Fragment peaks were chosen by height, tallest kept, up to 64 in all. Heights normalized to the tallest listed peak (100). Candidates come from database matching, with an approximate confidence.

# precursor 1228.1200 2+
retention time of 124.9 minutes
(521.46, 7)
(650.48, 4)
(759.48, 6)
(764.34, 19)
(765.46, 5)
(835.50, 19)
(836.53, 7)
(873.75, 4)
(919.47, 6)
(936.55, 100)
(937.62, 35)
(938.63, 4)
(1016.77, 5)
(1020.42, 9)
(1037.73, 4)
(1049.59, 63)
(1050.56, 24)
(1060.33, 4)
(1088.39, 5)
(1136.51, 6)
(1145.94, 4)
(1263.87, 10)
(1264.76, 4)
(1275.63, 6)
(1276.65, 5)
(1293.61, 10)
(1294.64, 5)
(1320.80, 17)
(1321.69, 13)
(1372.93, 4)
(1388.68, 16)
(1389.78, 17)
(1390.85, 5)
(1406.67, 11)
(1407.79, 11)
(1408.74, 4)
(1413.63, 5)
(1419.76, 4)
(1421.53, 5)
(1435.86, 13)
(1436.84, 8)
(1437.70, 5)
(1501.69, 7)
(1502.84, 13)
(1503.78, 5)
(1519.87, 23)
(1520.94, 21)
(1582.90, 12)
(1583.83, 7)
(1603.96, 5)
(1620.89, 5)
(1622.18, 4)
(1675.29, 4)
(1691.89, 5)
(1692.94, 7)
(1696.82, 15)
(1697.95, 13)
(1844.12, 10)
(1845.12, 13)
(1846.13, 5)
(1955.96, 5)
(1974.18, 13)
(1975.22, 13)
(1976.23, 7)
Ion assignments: 521.46 [y(4)], 650.48 [y(5)], 764.34 [y(6)], 835.50 [y(7)], 936.55 [y(8)], 1049.59 [y(9)], 1263.87 [y(11)], 1320.80 [y(12)], 1435.86 [y(13)], 1582.90 [y(14)], 1696.82 [y(15)], 1844.12 [y(16)], 759.48 [b(7)], 1020.42 [b(9)], 1293.61 [b(12)], 1406.67 [b(13)], 1519.87 [b(14)], 1620.89 [b(15)], 1691.89 [b(16)], 919.47 [y(8)-NH3], 1955.96 [y(17)-NH3], 1275.63 [b(12)-H2O], 1388.68 [b(13)-H2O], 1389.78 [b(13)-NH3], 1501.69 [b(14)-H2O], 1502.84 [b(14)-NH3], 1603.96 [b(15)-NH3], 765.46 [y(6) isotope], 836.53 [y(7) isotope], 937.62 [y(8) isotope], 1050.56 [y(9) isotope], 1264.76 [y(11) isotope], 1294.64 [b(12) isotope], 1321.69 [y(12) isotope], 1390.85 [b(13)-NH3 isotope], 1407.79 [b(13) isotope], 1436.84 [y(13) isotope], 1503.78 [b(14)-NH3 isotope], 1520.94 [b(14) isotope], 1583.83 [y(14) isotope], 1697.95 [y(15) isotope], 1845.12 [y(16) isotope]
Putative IDs: {"AQAVIEFNM[Oxidation]DGTIITANENFLK": "99%"}
Calculated mass: 2454.2101 Da | Error: +6.3 ppm | Explained intensity: 83% | Backbone bonds with an ion: 13 of 21 | Order not fixed by the main ion series: A1-E6, N19-K22

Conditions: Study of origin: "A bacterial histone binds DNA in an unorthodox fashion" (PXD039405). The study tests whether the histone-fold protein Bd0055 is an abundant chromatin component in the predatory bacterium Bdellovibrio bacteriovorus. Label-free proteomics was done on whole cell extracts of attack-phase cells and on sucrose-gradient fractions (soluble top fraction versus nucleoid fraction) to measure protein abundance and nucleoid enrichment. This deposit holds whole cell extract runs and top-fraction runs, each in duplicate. Experimental condition: organism: Bdellovibrio bacteriovorus; material: cells; extract: sucrose gradient top fraction (soluble cytosolic proteins); method: LTQ Orbitrap Velos, CID, 120 min stepped gradient. Protease used: trypsin. The peptide ions were fragmented by CID. Fragments were measured at unit resolution, so match them within 0.5 m/z.